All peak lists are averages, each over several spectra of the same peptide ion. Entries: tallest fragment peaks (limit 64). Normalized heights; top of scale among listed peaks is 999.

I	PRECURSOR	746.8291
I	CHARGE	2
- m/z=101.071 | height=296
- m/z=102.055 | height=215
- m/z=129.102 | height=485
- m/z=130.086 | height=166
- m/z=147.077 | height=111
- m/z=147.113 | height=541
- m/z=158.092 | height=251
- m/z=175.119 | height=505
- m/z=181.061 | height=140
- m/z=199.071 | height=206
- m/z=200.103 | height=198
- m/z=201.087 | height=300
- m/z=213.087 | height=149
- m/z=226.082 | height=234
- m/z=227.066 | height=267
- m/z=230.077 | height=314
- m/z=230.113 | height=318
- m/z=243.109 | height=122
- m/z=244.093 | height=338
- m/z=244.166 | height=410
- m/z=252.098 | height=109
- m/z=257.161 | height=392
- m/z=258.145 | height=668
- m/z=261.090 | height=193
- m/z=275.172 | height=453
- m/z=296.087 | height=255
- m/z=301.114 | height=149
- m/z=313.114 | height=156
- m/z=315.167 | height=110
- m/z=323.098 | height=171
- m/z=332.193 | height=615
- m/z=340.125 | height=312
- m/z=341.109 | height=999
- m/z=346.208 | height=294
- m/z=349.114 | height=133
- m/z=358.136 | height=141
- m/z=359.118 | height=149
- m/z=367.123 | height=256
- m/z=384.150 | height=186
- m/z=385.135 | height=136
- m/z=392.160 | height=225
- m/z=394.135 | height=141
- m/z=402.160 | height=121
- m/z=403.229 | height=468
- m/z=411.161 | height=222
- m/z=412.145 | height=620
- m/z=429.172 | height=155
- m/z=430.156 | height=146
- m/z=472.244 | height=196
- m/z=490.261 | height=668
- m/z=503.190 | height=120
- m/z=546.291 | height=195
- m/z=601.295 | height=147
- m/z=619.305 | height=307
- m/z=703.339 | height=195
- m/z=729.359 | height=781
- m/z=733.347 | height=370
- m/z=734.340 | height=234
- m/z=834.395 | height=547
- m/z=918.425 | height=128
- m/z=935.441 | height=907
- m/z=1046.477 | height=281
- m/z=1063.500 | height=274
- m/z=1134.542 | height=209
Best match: ENN(+0.98)AQTTNESAGQK (prob. 0.95)
Modifications: deamidation on N3 | Formula: C57H93N19O28 | Bonds covered: 12 of 13 | Protein match: Osmotically-inducible protein Y (osmY, P0AFH8) | Order not shown by the fragments: E1-N2
Assignments:
imm. Q 101.07
a1 102.06
y1-H2O 129.10
y1-NH3 130.09
y1 147.11
internal AQ 200.10
b2-H2O 226.08
b2-NH3 227.07
internal NN(+0.98) 230.08
internal QT 230.11
b2 244.09
y2-H2O 257.16
y2-NH3 258.15
y2 275.17
internal NN(+0.98)A 301.11
y3-NH3 315.17
y3 332.19
b3-H2O 341.11
b3 359.12
a4 402.16
y4 403.23
b4-H2O 412.15
internal NN(+0.98)AQ 429.17
b4 430.16
y5 490.26
y6-H2O 601.30
y6 619.31
y7 733.35
y7 isotope 734.34
y8 834.40
y9 935.44
y10-NH3 1046.48
y10 1063.50
y11 1134.54

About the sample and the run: In terms of species, the sample is from Escherichia coli. Fragmented by HCD.